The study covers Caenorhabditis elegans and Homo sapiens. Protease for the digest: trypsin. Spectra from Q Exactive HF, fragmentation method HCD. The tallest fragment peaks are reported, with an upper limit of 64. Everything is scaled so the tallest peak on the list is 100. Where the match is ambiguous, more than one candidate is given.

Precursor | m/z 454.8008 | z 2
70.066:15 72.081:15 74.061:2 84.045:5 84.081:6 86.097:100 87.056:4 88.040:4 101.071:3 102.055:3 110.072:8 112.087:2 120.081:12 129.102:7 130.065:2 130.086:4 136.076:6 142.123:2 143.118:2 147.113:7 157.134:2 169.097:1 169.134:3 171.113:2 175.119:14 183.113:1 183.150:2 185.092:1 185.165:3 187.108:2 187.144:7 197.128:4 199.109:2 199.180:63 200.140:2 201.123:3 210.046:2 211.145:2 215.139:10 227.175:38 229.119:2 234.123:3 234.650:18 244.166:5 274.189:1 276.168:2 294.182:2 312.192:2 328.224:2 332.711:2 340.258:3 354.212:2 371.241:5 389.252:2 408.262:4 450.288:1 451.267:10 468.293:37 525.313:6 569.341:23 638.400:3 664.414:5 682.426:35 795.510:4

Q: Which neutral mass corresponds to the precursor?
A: Evaluating 2 × (m/z − 1.00728) gives 907.587 Da.

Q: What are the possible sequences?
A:
* LLLTPPVR | 99%

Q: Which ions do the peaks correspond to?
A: Imm-L/I 86.097; a2 199.180; b2 227.175; y4 468.293; y6 682.426; y5 569.341; y4 2+ 234.650; Imm-V 72.081; Imm-P 70.066; y1 175.119; y4-NH3 451.267; int. LT 215.139; int. LT-CO 187.144; y3 371.241; y6-H2O 664.414; int. PV 197.128; y7 795.510; int. PV-CO 169.134; b3 340.258; y3-NH3 354.212; Imm-T 74.061; y5-H2O 2+ 276.168; Imm-R-NH3 112.087; y7-H2O 2+ 389.252; int. PPV 294.182; y6-H2O 2+ 332.711; int. LTP 312.192; int. TP 199.109; int. LLT 328.224; int. TP-CO 171.113; y2 274.189

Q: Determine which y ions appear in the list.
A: y1, y2, y3, y4, y5, y6 and y7.